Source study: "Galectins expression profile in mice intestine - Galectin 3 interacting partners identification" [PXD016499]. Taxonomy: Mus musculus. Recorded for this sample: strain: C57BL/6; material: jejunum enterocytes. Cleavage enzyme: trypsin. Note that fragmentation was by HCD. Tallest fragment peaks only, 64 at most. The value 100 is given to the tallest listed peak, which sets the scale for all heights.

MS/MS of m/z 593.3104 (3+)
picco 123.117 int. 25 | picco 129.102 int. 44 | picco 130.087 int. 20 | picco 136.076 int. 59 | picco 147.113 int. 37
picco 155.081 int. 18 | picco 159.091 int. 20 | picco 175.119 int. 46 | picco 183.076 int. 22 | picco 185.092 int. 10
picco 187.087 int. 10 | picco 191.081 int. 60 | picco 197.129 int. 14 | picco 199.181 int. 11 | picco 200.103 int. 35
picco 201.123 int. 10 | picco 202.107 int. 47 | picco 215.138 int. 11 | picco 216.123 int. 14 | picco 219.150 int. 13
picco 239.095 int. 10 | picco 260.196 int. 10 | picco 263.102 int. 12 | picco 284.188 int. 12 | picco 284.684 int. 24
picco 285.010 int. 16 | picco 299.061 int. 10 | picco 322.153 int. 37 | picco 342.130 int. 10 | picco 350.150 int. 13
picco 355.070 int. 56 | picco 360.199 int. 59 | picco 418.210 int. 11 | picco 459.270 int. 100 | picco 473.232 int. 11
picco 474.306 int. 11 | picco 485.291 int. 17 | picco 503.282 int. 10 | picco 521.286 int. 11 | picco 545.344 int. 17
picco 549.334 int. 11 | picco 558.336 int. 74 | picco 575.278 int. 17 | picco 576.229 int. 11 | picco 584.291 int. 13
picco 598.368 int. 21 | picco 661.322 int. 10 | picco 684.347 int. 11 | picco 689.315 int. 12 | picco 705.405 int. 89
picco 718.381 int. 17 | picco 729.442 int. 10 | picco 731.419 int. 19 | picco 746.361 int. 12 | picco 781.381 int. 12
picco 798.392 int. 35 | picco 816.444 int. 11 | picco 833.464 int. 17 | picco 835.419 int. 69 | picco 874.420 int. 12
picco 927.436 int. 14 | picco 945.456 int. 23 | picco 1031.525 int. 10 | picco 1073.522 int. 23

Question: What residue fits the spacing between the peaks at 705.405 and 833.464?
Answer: Gap of 128.059 observed, consistent with residue mass 128.059 for glutamine (Q).

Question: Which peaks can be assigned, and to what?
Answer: 175.12 (y1), 360.20 (y3), 459.27 (y4), 558.34 (y5), 705.41 (y6), 833.46 (y7), 200.10 (b2), 521.29 (b5), 684.35 (b6), 798.39 (b7), 945.46 (b8), 473.23 (b8++), 1073.52 (b9), 816.44 (y7-NH3), 183.08 (b2-NH3), 136.08 (imm Y)

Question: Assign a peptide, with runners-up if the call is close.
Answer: {"AQLAHYNFQFVVGQR": "99%"}